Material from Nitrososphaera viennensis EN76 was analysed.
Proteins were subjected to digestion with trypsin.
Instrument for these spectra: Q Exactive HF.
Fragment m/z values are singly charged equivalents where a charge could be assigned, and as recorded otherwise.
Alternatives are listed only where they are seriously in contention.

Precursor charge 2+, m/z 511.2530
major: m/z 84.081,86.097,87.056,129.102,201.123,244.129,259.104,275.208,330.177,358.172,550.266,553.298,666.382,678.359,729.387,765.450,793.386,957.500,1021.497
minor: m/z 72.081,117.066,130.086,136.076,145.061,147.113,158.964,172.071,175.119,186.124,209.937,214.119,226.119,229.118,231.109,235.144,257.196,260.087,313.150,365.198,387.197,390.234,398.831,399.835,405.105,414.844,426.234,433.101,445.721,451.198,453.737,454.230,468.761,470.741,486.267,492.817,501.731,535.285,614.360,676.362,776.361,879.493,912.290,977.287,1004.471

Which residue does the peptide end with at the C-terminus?
Arginine (R)

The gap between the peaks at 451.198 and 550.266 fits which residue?
The separation is 99.068, consistent with valine (V) at residue mass 99.068.

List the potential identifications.
1. DIDKVM(+15.99)ER - 99%

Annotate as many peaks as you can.
175.12: y1, 451.20: y3, 550.27: y4, 678.36: y5, 793.39: y6, 453.74: y7++, 229.12: b2, 387.20: y3-CH4SO, 486.27: y4-CH4SO, 614.36: y5-CH4SO, 729.39: y6-CH4SO, 776.36: y6-NH3, 454.23: b4-H2O, 553.30: b5-H2O, 201.12: a2, 1021.50: prec, 72.08: V immonium, 84.08: K-NH3 immonium, 86.10: L/I immonium

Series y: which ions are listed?
y1, y3, y4, y5, y6 and y7.

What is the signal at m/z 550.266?
For m/z 550.266, the assignment is y4: the last 4 residues (VMER), charge 1+.

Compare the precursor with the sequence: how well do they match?
Calc. m/z 511.2528, error +0.4 ppm.

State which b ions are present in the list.
b2.